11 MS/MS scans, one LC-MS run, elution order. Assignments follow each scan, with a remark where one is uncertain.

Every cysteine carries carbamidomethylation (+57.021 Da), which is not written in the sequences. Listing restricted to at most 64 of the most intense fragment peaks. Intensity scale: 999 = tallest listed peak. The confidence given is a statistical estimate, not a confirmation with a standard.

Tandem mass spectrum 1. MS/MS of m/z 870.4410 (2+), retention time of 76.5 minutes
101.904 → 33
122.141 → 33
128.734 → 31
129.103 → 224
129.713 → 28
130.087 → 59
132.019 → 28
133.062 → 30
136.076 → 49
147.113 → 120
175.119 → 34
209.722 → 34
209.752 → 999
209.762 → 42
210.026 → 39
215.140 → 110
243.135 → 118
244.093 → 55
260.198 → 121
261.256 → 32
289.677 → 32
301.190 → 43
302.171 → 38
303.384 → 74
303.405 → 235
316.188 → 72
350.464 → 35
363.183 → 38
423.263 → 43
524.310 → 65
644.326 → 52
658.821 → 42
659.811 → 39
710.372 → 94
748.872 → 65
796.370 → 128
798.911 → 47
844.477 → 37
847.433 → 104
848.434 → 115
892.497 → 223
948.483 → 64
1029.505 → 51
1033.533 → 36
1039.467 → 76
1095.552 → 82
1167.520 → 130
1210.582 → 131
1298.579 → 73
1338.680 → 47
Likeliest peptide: LEGTKDFTHGETYIK with an M+1 precursor - 99%
Peak annotations:
147.113 y1 +K
260.198 y2 +I
423.263 y3 +Y
524.310 y4 +T
710.372 y6 +GE
847.433 y7 +H
948.483 y8 +T
1095.552 y9 +F
1210.582 y10 +D
1338.680 y11 +K
748.872 y13²⁺ +GT
243.135 b2 +LE
644.326 b6
1029.505 b9 +FTH
129.103 y1-H2O
130.087 y1-NH3
215.140 a2
136.076 imm. Y
848.434 y7 iso1

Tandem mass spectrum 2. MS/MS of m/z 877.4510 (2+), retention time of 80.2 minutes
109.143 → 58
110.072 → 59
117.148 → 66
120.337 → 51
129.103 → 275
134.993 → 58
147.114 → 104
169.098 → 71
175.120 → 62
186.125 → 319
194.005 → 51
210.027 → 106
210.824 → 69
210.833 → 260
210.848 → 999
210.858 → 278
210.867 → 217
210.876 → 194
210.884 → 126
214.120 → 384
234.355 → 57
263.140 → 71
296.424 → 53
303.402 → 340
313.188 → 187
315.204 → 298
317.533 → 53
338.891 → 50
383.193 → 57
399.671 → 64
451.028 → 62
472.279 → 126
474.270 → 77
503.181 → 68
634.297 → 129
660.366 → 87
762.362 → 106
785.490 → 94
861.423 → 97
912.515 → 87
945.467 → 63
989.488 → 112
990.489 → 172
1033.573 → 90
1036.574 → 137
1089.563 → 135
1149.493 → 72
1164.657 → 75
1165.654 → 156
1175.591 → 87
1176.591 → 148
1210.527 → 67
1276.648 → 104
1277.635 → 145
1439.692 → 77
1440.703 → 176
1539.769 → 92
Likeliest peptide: NVVYTSVQVQCPTTR with an M+2 precursor - 99%
Peak annotations:
175.120 y1 +R
474.270 y4 +PTT
634.297 y5 +C
762.362 y6 +Q
861.423 y7 +V
989.488 y8 +Q
1175.591 y10 +SV
1276.648 y11 +T
1439.692 y12 +Y
214.120 b2 +NV
313.188 b3 +V
186.125 a2
990.489 y8 iso1
1176.591 y10 iso1
1440.703 y12 iso1

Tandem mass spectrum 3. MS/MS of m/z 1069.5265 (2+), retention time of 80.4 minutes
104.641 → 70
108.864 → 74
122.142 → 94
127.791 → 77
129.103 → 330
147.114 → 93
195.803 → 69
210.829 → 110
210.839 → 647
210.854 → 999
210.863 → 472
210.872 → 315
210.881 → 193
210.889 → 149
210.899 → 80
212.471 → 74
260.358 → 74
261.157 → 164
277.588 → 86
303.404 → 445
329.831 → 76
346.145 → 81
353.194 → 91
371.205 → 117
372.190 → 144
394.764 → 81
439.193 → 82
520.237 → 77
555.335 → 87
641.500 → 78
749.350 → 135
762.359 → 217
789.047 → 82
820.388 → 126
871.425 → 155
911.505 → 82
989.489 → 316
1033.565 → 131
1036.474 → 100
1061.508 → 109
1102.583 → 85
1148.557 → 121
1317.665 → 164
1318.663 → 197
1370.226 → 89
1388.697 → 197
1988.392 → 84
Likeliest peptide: KFEGSAEASQININCVQNK with an M+1 precursor - 90%
Peak annotations:
147.114 y1 +K
261.157 y2 +N
762.359 y6
989.489 y8 +NI
1102.583 y9 +I
1317.665 y11 +SQ
1388.697 y12 +A
749.350 b7
820.388 b8 +A
1148.557 b11 +SQI
129.103 y1-H2O
371.205 y3-H2O
372.190 y3-NH3
1318.663 y11 iso1

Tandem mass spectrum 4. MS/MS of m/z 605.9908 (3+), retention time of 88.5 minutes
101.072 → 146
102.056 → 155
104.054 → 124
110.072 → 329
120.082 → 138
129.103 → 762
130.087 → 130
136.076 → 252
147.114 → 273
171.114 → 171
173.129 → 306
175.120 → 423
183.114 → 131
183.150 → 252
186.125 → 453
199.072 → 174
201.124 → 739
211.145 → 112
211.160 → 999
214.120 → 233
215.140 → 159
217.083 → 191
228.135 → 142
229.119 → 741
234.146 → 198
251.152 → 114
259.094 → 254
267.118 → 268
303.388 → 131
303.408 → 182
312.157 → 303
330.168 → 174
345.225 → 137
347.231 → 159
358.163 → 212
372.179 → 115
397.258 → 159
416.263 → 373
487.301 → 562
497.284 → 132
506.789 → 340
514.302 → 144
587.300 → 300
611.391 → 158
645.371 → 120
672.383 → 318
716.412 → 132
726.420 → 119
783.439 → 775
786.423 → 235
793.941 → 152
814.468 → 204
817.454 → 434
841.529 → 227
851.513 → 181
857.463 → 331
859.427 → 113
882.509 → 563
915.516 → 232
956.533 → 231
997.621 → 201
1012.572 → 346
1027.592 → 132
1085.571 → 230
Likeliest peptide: VEEIMKEVANGQAAAVR with an M+1 precursor - 99%
Peak annotations:
175.120 y1 +R
345.225 y3 +AV
416.263 y4 +A
487.301 y5 +A
672.383 y7 +GQ
786.423 y8 +N
857.463 y9 +A
956.533 y10 +V
1085.571 y11 +E
229.119 b2 +VE
358.163 b3 +E
859.427 b7
201.124 a2
330.168 a3
214.120 AAA internal
372.179 EEI internal
101.072 imm. Q
102.056 imm. E
104.054 imm. M

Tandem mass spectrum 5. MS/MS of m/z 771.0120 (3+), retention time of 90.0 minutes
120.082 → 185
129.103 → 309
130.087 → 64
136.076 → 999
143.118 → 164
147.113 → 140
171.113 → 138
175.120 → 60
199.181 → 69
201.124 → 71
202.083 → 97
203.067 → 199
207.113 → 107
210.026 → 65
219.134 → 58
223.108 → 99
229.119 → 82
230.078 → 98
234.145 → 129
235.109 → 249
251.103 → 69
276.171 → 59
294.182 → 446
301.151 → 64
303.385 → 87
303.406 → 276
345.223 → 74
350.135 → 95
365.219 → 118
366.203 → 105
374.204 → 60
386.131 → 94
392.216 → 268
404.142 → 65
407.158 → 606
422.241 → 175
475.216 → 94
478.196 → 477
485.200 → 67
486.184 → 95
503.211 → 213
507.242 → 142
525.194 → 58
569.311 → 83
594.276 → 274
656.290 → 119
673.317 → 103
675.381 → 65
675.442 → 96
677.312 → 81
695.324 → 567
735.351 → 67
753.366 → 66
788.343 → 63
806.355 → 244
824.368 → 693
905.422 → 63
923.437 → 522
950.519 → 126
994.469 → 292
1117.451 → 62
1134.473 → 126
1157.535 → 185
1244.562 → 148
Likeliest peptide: SDSNVGIDNYSYAVETSDGTSK with an M+2 precursor - 99%
Peak annotations:
147.113 y1 +K
234.145 y2 +S
392.216 y4 +GT
507.242 y5 +D
594.276 y6 +S
695.324 y7 +T
824.368 y8 +E
923.437 y9 +V
994.469 y10 +A
1157.535 y11 +Y
1244.562 y12 +S
203.067 b2 +SD
404.142 b4 +SN
503.211 b5 +V
673.317 b7 +GI
788.343 b8 +D
129.103 y1-H2O
130.087 y1-NH3
374.204 y4-H2O
677.312 y7-H2O
806.355 y8-H2O
905.422 y9-H2O
386.131 b4-H2O
485.200 b5-H2O
486.184 b5-NH3
656.290 b7-NH3
1134.473 b11-H2O
475.216 a5
143.118 GI-CO internal
171.113 GI internal
201.124 ID-CO internal
202.083 SN internal
207.113 YA-CO internal
223.108 YS-CO internal
229.119 ID internal
230.078 DN internal
235.109 YA internal
251.103 YS internal
301.151 SNV internal
136.076 imm. Y

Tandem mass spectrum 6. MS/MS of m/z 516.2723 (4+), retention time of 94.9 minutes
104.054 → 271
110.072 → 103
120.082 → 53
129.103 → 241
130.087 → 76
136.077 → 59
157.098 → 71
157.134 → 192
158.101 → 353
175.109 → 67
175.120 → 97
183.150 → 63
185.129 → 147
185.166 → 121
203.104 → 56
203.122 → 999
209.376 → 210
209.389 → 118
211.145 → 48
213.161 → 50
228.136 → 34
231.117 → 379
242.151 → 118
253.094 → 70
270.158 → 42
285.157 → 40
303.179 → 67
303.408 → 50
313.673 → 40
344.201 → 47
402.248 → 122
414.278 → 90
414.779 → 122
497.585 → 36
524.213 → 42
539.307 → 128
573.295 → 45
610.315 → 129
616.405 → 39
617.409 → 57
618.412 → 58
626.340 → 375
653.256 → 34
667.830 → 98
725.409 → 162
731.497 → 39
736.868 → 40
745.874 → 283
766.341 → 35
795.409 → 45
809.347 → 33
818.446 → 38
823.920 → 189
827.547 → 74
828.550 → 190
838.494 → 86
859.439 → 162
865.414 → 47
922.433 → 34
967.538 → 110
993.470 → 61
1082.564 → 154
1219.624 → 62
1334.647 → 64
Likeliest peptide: MVIAGVGVDHDELVSHVQR with an M+1 precursor - 99%
Peak annotations:
175.120 y1 +R
303.179 y2 +Q
402.248 y3 +V
539.307 y4 +H
270.158 y4²⁺
626.340 y5 +S
313.673 y5²⁺
725.409 y6 +V
838.494 y7 +L
967.538 y8 +E
1082.564 y9 +D
1219.624 y10 +H
610.315 y10²⁺
1334.647 y11 +D
667.830 y11²⁺
745.874 y13²⁺ +GV
497.585 y13³⁺
795.409 y14²⁺ +V
823.920 y15²⁺ +G
859.439 y16²⁺ +A
573.295 y16³⁺
231.117 b2 +MV
344.201 b3 +I
736.868 y13-H2O²⁺
203.122 a2
129.103 GV-CO internal
157.098 GV internal
157.134 IA-CO internal
185.129 IA internal
185.166 VI-CO internal
213.161 VI internal
228.136 VQ internal
242.151 IAG internal
253.094 DH internal
285.157 AGVG internal
104.054 imm. M
110.072 imm. H

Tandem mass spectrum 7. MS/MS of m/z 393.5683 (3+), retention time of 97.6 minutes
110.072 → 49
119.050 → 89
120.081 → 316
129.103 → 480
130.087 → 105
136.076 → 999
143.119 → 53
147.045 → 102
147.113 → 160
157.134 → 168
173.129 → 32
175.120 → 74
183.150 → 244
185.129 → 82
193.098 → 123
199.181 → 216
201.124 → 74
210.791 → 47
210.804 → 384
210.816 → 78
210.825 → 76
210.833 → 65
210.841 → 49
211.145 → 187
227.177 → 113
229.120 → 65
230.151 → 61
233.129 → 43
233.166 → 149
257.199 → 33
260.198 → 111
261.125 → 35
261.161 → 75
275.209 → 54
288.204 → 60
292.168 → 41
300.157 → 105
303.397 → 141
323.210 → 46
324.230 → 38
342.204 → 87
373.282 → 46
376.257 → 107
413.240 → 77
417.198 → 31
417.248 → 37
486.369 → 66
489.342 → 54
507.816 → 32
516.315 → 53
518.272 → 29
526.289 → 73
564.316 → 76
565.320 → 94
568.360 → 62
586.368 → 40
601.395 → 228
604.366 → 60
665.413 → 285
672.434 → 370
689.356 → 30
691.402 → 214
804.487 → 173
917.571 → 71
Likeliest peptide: YPLLSDLTKK with an M+1 precursor - 99%
Peak annotations:
147.113 y1 +K
275.209 y2 +K
376.257 y3 +T
489.342 y4 +L
604.366 y5 +D
691.402 y6 +S
804.487 y7 +L
917.571 y8 +L
507.816 y9²⁺ +P
261.125 b2 +YP
689.356 b6
129.103 y1-H2O
130.087 y1-NH3
257.199 y2-H2O
233.129 a2
324.230 PLL internal
417.198 SDLT internal
526.289 PLLSD internal
136.076 imm. Y

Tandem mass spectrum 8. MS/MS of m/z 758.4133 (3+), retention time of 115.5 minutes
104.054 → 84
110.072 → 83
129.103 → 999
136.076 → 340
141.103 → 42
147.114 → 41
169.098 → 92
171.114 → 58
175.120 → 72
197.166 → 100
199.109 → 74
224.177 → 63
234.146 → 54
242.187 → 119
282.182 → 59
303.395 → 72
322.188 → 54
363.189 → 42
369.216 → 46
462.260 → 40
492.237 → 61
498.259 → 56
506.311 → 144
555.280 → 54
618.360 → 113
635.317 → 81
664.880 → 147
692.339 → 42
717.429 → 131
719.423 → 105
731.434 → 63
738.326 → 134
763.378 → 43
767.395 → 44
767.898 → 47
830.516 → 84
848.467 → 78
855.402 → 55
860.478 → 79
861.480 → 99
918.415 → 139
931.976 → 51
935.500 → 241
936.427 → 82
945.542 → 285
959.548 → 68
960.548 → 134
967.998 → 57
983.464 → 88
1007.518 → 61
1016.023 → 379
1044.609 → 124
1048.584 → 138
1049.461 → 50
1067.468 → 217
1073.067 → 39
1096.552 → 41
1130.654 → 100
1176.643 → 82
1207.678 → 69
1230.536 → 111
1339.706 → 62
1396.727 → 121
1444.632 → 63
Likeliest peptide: KLPAITDHGYQLSENVAIFR with an M+1 precursor - 99%
Peak annotations:
175.120 y1 +R
322.188 y2 +F
506.311 y4 +AI
719.423 y6 +NV
848.467 y7 +E
935.500 y8 +S
1048.584 y9 +L
1176.643 y10 +Q
1339.706 y11 +Y
1396.727 y12 +G
767.395 y13²⁺ +H
931.976 y16²⁺ +ITD
1016.023 y18²⁺ +PA
242.187 b2 +KL
1007.518 y18-NH3²⁺
224.177 b2-H2O
282.182 LPA internal
498.259 PAITD internal
635.317 PAITDH internal
110.072 imm. H
136.076 imm. Y
767.898 y13²⁺ iso1

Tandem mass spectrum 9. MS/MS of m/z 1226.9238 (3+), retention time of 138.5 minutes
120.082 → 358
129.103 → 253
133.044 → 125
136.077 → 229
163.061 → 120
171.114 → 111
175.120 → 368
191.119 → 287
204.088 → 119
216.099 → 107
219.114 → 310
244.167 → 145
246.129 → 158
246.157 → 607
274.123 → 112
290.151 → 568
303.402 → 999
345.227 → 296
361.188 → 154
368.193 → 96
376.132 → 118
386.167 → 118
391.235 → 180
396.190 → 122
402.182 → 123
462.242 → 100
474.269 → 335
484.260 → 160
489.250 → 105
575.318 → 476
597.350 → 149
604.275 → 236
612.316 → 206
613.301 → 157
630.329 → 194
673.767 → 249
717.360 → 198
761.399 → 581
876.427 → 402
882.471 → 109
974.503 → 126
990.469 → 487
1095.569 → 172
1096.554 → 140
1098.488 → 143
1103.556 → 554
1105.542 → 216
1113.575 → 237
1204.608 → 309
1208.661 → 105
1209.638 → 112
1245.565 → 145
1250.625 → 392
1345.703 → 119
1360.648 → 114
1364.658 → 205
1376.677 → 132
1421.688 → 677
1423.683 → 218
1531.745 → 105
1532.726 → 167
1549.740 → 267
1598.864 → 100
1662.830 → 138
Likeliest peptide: AFAAGADIKEMVGNTYSQCIQGNFLNDWTEVAR with an M+2 precursor - 85%; alternatively AFAAGADIKEMVGN[+0.9840]TYSQCIQGNFLNDWTEVAR with an M+1 precursor - 15%
Deamidation and a 13C precursor both add about 1 Da.
Peak annotations (top candidate):
175.120 y1 +R
246.157 y2 +A
345.227 y3 +V
474.269 y4 +E
575.318 y5 +T
761.399 y6 +W
876.427 y7 +D
990.469 y8 +N
1103.556 y9 +L
1250.625 y10 +F
1364.658 y11 +N
1421.688 y12 +G
1549.740 y13 +Q
1662.830 y14 +I
219.114 b2 +AF
290.151 b3 +A
361.188 b4 +A
489.250 b6 +GA
604.275 b7 +D
717.360 b8 +I
974.503 b10 +KE
1105.542 b11 +M
1204.608 b12 +V
1531.745 y13-H2O
1532.726 y13-NH3
191.119 a2
171.114 VA internal
216.099 NT internal
246.129 CI-CO internal
274.123 CI internal
376.132 SQC internal
402.182 QCI internal
120.082 imm. F
133.044 imm. C(cam)
136.077 imm. Y

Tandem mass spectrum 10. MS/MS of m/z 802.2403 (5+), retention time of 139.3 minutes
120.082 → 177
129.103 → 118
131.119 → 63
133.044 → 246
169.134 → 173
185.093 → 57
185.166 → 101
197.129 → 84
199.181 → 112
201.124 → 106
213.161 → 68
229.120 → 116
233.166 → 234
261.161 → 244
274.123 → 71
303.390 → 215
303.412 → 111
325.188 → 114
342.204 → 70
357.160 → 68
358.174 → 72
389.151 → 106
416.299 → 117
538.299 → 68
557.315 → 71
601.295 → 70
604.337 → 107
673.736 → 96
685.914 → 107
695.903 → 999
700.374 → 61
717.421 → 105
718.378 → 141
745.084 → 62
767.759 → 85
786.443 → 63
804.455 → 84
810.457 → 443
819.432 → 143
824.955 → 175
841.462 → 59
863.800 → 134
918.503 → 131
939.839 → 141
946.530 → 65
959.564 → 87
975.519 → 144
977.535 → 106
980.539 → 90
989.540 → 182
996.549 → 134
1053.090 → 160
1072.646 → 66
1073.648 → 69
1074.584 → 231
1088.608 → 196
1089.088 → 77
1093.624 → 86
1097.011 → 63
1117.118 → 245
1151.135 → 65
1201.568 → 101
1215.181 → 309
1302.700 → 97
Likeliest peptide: LFLTELSGNVIDLCPVGALTNKPYSFVARPWEIRK with an M+3 precursor - 90%
Peak annotations:
416.299 y3 +IRK
824.955 y13²⁺
996.549 y16²⁺ +TNK
1053.090 y17²⁺ +L
1088.608 y18²⁺ +A
1117.118 y19²⁺ +G
745.084 y19³⁺
1215.181 y21²⁺ +PV
810.457 y21³⁺
863.800 y22³⁺ +C
939.839 y24³⁺ +DL
977.535 y25³⁺ +I
261.161 b2 +LF
604.337 b5 +LTE
717.421 b6 +L
804.455 b7 +S
975.519 b9 +GN
1074.584 b10 +V
1302.700 b12 +ID
129.103 y1-H2O
786.443 b7-H2O
233.166 a2
169.134 PV-CO internal
185.166 VI-CO internal
197.129 PV internal
201.124 LS internal
213.161 VI internal
229.120 ID internal
274.123 LC internal
325.188 PVGA internal
342.204 IDL internal
357.160 CPV internal
358.174 SGNV internal
389.151 DLC internal
120.082 imm. F
133.044 imm. C(cam)

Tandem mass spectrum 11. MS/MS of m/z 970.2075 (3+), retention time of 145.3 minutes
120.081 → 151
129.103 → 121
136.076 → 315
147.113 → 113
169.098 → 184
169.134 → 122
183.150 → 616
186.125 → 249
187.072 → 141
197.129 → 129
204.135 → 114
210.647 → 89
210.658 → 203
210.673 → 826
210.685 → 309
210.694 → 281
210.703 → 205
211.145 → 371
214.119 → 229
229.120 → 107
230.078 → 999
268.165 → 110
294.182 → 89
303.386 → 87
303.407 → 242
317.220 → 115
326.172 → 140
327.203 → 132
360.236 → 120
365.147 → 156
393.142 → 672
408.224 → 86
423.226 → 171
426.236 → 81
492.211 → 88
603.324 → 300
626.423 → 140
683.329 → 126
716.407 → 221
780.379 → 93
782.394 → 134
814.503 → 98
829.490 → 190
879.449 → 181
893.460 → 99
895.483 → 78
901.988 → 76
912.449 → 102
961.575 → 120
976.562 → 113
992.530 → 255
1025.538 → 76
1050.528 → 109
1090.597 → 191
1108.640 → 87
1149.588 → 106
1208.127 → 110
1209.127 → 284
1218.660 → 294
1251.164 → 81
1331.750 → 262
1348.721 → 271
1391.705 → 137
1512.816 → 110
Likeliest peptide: LPPVEVEEVLGEANVLQNFLINEGRK with an M+2 precursor - 80%; alternatively LPPVEVEEVLGEAN[+0.9840]VLQNFLINEGRK with an M+1 precursor - 10%
Deamidation and a 13C precursor both add about 1 Da.
Peak annotations (top candidate):
147.113 y1 +K
360.236 y3 +GR
603.324 y5 +NE
716.407 y6 +I
829.490 y7 +L
976.562 y8 +F
1090.597 y9 +N
1218.660 y10 +Q
1331.750 y11 +L
1348.721 y24²⁺
211.145 b2 +LP
893.460 b8
992.530 b9 +V
129.103 y1-H2O
183.150 a2
294.182 PPV internal
326.172 PVE internal
327.203 NVL internal
423.226 PPVE internal
683.329 PVEVEE internal
120.081 imm. F

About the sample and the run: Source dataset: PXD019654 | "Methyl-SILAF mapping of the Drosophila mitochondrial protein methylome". The sample derives from Drosophila melanogaster. enzyme=trypsin. Ion dissociation was performed by HCD.